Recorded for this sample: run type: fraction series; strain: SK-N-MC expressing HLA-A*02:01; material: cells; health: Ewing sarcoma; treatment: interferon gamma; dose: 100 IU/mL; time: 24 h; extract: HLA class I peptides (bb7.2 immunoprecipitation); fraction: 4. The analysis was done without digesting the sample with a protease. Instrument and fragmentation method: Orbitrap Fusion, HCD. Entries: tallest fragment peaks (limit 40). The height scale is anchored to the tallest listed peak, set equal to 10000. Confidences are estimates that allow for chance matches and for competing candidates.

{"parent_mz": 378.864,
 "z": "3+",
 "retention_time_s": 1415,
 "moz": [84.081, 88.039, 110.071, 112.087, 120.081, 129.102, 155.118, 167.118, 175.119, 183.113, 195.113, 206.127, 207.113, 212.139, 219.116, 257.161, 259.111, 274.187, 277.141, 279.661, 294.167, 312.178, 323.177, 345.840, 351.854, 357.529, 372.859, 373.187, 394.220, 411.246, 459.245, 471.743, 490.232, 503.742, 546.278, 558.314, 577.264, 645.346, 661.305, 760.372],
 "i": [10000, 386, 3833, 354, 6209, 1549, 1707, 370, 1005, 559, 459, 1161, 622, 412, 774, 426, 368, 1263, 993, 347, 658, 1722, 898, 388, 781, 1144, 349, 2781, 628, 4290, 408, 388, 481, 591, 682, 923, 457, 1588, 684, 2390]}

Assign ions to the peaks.
mz,ion
274.187,y2+ +RV
411.246,y3+ +H
206.127,y3++
558.314,y4+ +F
279.661,y4++
645.346,y5+ +S
323.177,y5++
760.372,y6+ +D
503.742,y8++ +M[Oxidation]V
490.232,b4+
577.264,b5+ +S
257.161,y2-NH3+
394.220,y3-NH3+
471.743,y8-CH4SO++
212.139,b2-CH4SO+
259.111,b2-NH3+
357.529,precursor-CH4SO+++
372.859,precursor-H2O+++
373.187,precursor-NH3+++
294.167,internal-HR
84.081,imm(K-NH3)
88.039,imm(D)
110.071,imm(H)
112.087,imm(R-NH3)
120.081,imm(F)

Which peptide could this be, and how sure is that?
KM[Oxidation]VDSFHRV (99%)

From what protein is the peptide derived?
Liprin-alpha-3 (PPFIA3, O75145), residues 997 to 1005.

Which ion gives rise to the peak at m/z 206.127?
m/z 206.127 represents y3++, namely the last 3 residues (HRV), charge 2+.